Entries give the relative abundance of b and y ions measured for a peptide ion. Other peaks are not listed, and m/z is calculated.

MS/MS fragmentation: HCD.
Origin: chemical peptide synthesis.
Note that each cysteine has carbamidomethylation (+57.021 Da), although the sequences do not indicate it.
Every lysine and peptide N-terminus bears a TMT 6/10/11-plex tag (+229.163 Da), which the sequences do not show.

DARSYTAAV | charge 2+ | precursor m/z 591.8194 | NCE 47
118.086 56 y1
189.123 53 y2
330.187 23 b4(2+)
345.197 100 b1
411.719 12 b5(2+)
416.234 51 b2
462.243 39 b6(2+)
497.761 23 b7(2+)
533.280 12 b8(2+)
572.335 5 b3
659.367 4 b4
767.405 4 y7
822.431 4 b5
838.442 75 y8
923.478 9 b6
994.516 4 b7

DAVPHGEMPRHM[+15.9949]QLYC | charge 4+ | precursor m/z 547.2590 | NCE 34
179.048 100 y1
342.112 24 y2
345.197 16 b1
375.211 24 b5(2+)
403.722 13 b6(2+)
416.234 25 b2
468.243 29 b7(2+)
486.249 12 b11(3+)
515.303 75 b3
533.763 11 b8(2+)
535.261 36 b12(3+)
577.947 88 b13(3+)
612.355 7 b4
615.641 15 b14(3+)
660.340 10 b10(2+)
728.870 10 b11(2+)
802.387 10 b12(2+)
866.416 5 b13(2+)

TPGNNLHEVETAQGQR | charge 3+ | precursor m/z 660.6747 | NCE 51
175.119 30 y1
303.178 2 y2
331.218 100 b1
360.199 6 y3
482.264 2 b7(2+)
485.292 25 b3
488.258 3 y4
546.785 2 b8(2+)
559.295 6 y5
599.335 47 b4
660.342 8 y6
713.378 48 b5
789.385 5 y7
826.462 9 b6
888.453 6 y8
1017.496 3 y9

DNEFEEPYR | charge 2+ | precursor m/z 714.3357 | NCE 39
175.119 71 y1
338.182 4 y2
345.197 36 b1
435.235 100 y3
459.240 17 b2
564.278 31 y4
588.283 58 b3
693.320 7 y5
735.351 38 b4
840.389 17 y6
864.394 50 b5
969.431 5 y7
993.436 40 b6
1083.474 21 y8
1090.489 2 b7
1253.552 5 b8

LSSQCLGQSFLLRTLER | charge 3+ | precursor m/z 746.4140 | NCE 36
175.119 100 y1
304.162 4 y2
337.701 3 y5(2+)
343.254 35 b1
394.243 2 y6(2+)
417.246 4 y3
430.286 15 b2
450.785 2 y7(2+)
517.318 16 b3
518.293 19 y4
524.319 6 y8(2+)
567.835 5 y9(2+)
631.864 2 y10(2+)
645.377 47 b4
716.917 8 y12(2+)
787.478 2 y6
796.932 7 y13(2+)
805.408 49 b5
860.474 9 b13(2+)
860.962 11 y14(2+)
900.562 2 y7
904.478 18 y15(2+)
910.998 7 b14(2+)
918.492 22 b6
947.994 60 y16(2+)
967.540 9 b15(2+)
975.513 22 b7
1032.062 74 b16(2+)
1103.572 7 b8
1134.663 3 y9
1190.604 7 b9
1319.743 5 y11

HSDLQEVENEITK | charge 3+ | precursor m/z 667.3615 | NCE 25
285.148 2 b3(2+)
341.690 3 b4(2+)
367.229 3 b1
376.276 26 y1
405.719 23 b5(2+)
454.261 2 b2
470.240 85 b6(2+)
477.323 100 y2
519.775 26 b7(2+)
569.288 9 b3
584.296 25 b8(2+)
590.407 54 y3
641.317 16 b9(2+)
682.372 12 b4
705.839 52 b10(2+)
719.450 15 y4
762.381 3 b11(2+)
810.431 15 b5
812.904 1 b12(2+)
833.493 21 y5
939.473 22 b6
962.536 16 y6
1038.542 15 b7
1061.604 3 y7
1167.584 10 b8
1281.627 1 b9
1410.670 2 b10

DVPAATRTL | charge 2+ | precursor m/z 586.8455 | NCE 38
132.102 8 y1
233.150 16 y2
345.197 100 b1
365.216 3 y7(2+)
444.266 60 b2
470.774 37 b7(2+)
490.298 4 y4
521.298 13 b8(2+)
541.318 6 b3
561.336 3 y5
612.355 38 b4
632.373 6 y6
683.393 43 b5
729.425 79 y7
784.440 16 b6
828.494 73 y8

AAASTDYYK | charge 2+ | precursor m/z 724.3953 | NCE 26
301.207 21 b1
372.244 20 b2
376.276 23 y1
443.282 20 b3
530.314 6 b4
539.339 7 y2
631.361 4 b5
702.402 100 y3
746.388 99 b6
817.429 13 y4
909.452 6 b7
918.477 18 y5
1005.509 17 y6
1072.515 17 b8
1076.546 16 y7
1147.583 19 y8